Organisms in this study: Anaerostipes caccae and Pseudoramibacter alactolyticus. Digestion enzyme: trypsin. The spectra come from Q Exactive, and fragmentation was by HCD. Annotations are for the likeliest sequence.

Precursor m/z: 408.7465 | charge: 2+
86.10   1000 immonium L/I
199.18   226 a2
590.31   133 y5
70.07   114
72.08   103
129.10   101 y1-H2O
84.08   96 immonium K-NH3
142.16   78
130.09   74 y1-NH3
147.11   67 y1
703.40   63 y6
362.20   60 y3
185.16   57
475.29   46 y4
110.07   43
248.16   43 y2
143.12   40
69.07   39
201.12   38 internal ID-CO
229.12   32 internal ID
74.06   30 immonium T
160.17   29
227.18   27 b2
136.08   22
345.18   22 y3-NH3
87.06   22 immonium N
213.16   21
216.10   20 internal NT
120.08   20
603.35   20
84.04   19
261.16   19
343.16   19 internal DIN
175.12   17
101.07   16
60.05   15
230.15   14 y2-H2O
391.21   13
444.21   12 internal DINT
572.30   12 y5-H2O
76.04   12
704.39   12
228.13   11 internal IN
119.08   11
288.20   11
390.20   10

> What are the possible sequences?
IIDINTK (99%)

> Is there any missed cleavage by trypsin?
There are none.

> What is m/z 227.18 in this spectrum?
The signal at m/z 227.18 is annotated b2: the first 2 residues (II), charge 1+.

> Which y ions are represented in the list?
y1, y2, y3, y4, y5 and y6.